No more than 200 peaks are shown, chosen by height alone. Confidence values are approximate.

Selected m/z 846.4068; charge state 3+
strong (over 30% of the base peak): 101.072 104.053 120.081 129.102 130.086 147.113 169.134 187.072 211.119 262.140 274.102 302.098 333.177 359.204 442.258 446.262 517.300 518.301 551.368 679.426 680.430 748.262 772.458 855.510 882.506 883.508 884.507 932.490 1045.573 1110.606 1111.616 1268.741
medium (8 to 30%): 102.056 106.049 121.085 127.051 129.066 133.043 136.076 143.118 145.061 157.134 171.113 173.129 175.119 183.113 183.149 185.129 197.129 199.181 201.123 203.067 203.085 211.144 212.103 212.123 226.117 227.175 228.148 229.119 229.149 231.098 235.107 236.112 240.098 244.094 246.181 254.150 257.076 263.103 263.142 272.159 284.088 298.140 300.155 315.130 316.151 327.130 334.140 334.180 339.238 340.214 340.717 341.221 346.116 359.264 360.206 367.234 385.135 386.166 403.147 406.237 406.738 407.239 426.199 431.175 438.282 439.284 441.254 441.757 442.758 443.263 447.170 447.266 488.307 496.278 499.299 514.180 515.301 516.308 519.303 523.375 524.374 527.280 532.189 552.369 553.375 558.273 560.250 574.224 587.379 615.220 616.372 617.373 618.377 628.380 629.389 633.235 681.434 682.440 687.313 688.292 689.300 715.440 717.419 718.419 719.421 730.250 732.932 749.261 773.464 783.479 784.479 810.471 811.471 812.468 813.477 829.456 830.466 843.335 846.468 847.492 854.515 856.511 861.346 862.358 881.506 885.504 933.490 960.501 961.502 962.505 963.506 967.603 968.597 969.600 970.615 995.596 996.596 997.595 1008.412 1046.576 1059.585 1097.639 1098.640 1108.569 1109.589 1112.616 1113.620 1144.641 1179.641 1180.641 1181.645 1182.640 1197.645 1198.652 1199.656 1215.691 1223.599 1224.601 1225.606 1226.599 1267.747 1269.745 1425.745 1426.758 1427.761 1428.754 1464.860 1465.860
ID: (+57.02)-DETETDLFGEQAVLC(+57.02)GGAVELVK
Assignment confidence: moderate
Fragment annotation: 147.113 y1, 246.181 y2, 359.264 y3, 488.307 y4, 587.379 y5, 715.440 y7, 772.458 y8, 932.490 y9, 1045.573 y10, 1144.641 y11, 1215.691 y12, 302.098 b2, 403.147 b3, 532.189 b4, 633.235 b5, 748.262 b6, 861.346 b7, 1008.412 b8, 129.102 y1-H2O, 130.086 y1-NH3, 1198.652 y12-NH3, 284.088 b2-H2O, 385.135 b3-H2O, 514.180 b4-H2O, 615.220 b5-H2O, 730.250 b6-H2O, 843.335 b7-H2O, 145.061 a1, 274.102 a2, 300.155 internal-AVE, 315.130 internal-GEQ, 334.140 internal-FGE, 346.116 internal-C(+57.02)GGA, 386.166 internal-GEQA, 447.170 internal-TETD, 101.072 imm(Q), 102.056 imm(E), 120.081 imm(F), 133.043 imm(C(cam)), 121.085 imm(F) iso1, 749.261 b6 iso1, 773.464 y8 iso1, 933.490 y9 iso1, 1046.576 y10 iso1, 1199.656 y12-NH3 iso1

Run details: The sample was prepared from Methylomonas sp. The study asks why a single-point mutation (L219M) in alanyl-tRNA synthetase raises lactate tolerance in the methanotroph Methylomonas sp. DH-1. Whole-cell proteomes of strains carrying wild-type AlaRS or AlaRS L219M were compared under normal growth and lactate stress. Conditions of this sample: strain: DH-1; material: cells; medium: nitrate mineral salts medium with 20% methane. Digestion: trypsin. Tandem mass spectra were obtained on Q Exactive Plus by means of HCD fragmentation.